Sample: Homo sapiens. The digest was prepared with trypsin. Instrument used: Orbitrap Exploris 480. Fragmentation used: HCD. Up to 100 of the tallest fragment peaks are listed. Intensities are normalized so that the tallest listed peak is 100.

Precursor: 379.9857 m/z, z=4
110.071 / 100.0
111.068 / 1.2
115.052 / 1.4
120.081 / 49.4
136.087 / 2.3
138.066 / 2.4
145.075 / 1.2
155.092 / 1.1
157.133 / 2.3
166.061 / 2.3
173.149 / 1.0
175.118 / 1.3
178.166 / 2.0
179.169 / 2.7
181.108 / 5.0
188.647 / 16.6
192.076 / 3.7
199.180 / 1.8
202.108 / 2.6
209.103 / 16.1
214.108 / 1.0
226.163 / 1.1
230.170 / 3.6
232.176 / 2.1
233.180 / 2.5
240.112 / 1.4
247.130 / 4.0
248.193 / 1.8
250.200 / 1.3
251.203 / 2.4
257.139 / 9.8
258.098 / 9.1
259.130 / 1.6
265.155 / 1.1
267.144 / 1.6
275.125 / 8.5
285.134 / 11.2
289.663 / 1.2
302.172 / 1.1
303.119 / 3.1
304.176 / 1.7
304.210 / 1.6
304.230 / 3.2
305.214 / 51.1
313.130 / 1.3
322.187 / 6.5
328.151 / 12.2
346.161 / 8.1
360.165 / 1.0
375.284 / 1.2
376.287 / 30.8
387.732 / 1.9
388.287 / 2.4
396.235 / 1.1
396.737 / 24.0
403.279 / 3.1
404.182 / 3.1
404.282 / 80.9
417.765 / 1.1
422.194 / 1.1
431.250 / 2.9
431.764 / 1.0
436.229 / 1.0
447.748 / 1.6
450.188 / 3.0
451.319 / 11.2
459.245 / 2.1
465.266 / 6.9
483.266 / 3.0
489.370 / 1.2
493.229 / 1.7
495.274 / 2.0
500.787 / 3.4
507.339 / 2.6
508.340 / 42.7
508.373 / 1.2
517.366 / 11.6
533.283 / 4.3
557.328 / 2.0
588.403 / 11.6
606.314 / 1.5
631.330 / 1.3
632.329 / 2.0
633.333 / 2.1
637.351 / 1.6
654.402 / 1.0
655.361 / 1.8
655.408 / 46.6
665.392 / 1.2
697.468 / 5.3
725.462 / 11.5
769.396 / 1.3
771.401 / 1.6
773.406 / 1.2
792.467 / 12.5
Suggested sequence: [TMTpro]-VLAHHFGK[TMTpro] - 99%
Modified residues: a TMTpro tag on the N-terminus and a TMTpro tag on K8
Monoisotopic mass: 1515.9171 Da
Precursor error: -2.2 ppm
Intensity explained: 79%
Backbone bonds with an ion: 7 of 7
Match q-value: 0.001
Source protein: Hemoglobin subunit beta (HBB, P68871)
Organism: Homo sapiens
Precursor neutral mass: 1515.914 Da
Specificity: one end was not made by the enzyme
Residues the ladder does not order: none
Labelled peaks: 451.32: y1 +K[TMTpro] | 226.16: y1 2+ | 508.34: y2 +G | 655.41: y3 +F | 792.47: y4 +H | 396.74: y4 2+ | 465.27: y5 2+ +H | 500.79: y6 2+ +A | 557.33: y7 2+ +L | 404.28: b1 +[TMTpro]-V | 517.37: b2 +L | 588.40: b3 +A | 725.46: b4 +H | 431.76: b5 2+ +H | 376.29: a1 | 489.37: a2 | 697.47: a4 | 181.11: int AH-CO | 209.10: int AH | 247.13: int HH-CO | 257.14: int HF-CO | 275.13: int HH | 285.13: int HF | 322.19: int LAH | 346.16: int AHH | 422.19: int HHF | 459.25: int LAHH | 493.23: int AHHF | 110.07: imm(H) | 120.08: imm(F) | 305.21: intact tag